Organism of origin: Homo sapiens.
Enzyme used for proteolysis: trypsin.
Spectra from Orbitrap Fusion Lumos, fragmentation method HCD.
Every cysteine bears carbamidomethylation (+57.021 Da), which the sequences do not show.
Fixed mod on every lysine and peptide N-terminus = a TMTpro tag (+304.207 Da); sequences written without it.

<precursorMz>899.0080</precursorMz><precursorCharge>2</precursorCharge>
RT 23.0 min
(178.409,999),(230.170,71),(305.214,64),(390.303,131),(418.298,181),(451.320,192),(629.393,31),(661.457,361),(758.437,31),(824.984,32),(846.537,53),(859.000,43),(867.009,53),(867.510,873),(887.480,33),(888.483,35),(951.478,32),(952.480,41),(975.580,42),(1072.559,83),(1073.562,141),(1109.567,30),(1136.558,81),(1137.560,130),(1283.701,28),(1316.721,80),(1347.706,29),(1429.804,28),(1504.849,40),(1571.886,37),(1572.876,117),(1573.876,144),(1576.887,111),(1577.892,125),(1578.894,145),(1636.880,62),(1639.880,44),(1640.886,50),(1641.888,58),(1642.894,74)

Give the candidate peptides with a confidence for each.
IM(ox)QEEGQPLK
Certainty: 99%
Not ruled out: -

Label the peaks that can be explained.
451.320	y1
661.457	y3
846.537	y5
975.580	y6
418.298	b1
951.478	b5
1136.558	b7
629.393	b3-CH4SO
758.437	b4-CH4SO
887.480	b5-CH4SO
1072.559	b7-CH4SO
390.303	a1
867.009	precursor-CH4SO++
305.214	tag ion
888.483	b5-CH4SO 13C

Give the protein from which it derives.
PAT complex subunit CCDC47 (CCDC47, Q96A33), residues 342 to 351.

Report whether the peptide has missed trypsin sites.
It has none.

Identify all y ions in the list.
y1, y3, y5 and y6.